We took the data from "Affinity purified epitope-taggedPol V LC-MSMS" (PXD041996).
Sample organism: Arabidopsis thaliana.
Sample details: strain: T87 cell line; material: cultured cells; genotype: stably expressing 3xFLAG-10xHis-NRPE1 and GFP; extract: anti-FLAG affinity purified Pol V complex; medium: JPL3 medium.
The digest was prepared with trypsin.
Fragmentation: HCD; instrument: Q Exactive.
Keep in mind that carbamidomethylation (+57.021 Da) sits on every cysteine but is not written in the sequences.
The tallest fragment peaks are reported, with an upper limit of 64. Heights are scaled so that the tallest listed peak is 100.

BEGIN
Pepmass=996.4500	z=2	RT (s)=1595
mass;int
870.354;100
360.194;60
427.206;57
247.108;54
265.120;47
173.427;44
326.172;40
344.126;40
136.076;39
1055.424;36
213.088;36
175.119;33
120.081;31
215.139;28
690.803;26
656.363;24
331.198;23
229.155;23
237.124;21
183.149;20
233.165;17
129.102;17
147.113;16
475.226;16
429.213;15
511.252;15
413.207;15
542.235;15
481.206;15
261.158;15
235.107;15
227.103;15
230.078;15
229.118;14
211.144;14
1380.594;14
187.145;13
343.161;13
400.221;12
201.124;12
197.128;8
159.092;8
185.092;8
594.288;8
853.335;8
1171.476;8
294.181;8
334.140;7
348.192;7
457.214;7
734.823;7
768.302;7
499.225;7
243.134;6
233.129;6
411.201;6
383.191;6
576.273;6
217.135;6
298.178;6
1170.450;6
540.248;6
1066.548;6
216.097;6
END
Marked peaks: 175.119 (y1); 427.206 (y3); 542.235 (y4); 870.354 (y7); 1055.424 (y9); 1170.450 (y10); 1380.594 (y12); 690.803 (y12²⁺); 265.120 (b2); 853.335 (y7-NH3); 247.108 (b2-H2O); 360.194 (b3-H2O); 594.288 (b5-H2O); 237.124 (a2); 183.149 (internal PL-CO); 185.092 (internal SP); 187.145 (internal TI-CO); 197.128 (internal TI-H2O); 201.124 (internal LD-CO); 211.144 (internal PL); 215.139 (internal TI); 229.118 (internal LD); 233.165 (internal IF-CO); 235.107 (internal FS); 261.158 (internal IF); 298.178 (internal SPL); 326.172 (internal PLD); 348.192 (internal IFS); 383.191 (internal PLDG); 413.207 (internal SPLD); 511.252 (internal PLDGQ); 120.081 (immonium F); 136.076 (immonium Y)
Best candidate: YTIFSPLDGQPCADHDR
Posterior probability: 0.99
Elemental formula: C86H126N24O29S
Theoretical neutral mass: 1990.8843 Da
Mass error: +0.6 ppm
Explained intensity: 65%
Observed mass: 1990.885 Da
Residues the ladder does not order: Y1-T2, I3-S5, P6-L7, G9-Q10, P11-A13, H15-D16